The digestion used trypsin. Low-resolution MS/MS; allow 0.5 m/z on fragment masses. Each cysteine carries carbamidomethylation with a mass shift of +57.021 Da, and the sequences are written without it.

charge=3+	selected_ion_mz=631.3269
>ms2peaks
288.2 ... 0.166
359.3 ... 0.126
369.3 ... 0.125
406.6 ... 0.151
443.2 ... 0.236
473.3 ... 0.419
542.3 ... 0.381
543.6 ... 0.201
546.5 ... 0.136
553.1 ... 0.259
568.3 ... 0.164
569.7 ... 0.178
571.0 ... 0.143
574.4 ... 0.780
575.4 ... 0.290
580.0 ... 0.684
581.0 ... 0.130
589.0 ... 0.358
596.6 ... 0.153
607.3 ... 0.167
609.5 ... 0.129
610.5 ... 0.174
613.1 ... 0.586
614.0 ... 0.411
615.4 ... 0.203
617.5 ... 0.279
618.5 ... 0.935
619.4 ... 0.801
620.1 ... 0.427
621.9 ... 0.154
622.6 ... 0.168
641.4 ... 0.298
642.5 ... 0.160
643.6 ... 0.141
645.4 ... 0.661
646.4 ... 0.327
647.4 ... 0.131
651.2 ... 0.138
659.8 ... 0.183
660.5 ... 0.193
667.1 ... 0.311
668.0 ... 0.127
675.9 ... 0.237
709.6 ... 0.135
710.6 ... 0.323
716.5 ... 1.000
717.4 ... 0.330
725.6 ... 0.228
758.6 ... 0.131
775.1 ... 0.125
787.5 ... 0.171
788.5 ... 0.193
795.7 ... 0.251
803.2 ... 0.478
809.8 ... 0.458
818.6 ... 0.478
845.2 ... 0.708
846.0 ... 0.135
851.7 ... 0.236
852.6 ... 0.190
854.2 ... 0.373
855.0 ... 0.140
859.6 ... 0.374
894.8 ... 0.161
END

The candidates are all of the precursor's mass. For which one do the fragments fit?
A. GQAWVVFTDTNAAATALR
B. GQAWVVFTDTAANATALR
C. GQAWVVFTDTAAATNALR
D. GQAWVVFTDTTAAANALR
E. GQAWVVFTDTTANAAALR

Option: C; peptide: GQAWVVFTDTAAATNALR. Series b and y, matched ions: 12 for A, 14 for B, 16 for C, 14 for D and 13 for E.

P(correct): 99%
Labelled peaks:
- y_2+, 288.2
- y_3+, 359.3
- y_4+, 473.3
- y_5+, 574.4
- y_6+, 645.4
- y_7+, 716.5
- y_8+, 787.5
- y_11++, 553.1
- y_13++, 675.9
- y_14++, 725.6
- y_15++, 818.6
- y_16++, 854.2
- b_4+, 443.2
- b_5+, 542.3
- b_6+, 641.4
- b_7+, 788.5
- b_11++, 589.0
- b_13++, 659.8
- b_14++, 710.6
- b_16++, 803.2
- b_17++, 859.6
- b_11-H2O++, 580.0
- b_15-H2O++, 758.6
- y_5+ isotope, 575.4
- b_6+ isotope, 642.5
- y_6+ isotope, 646.4
- y_7+ isotope, 717.4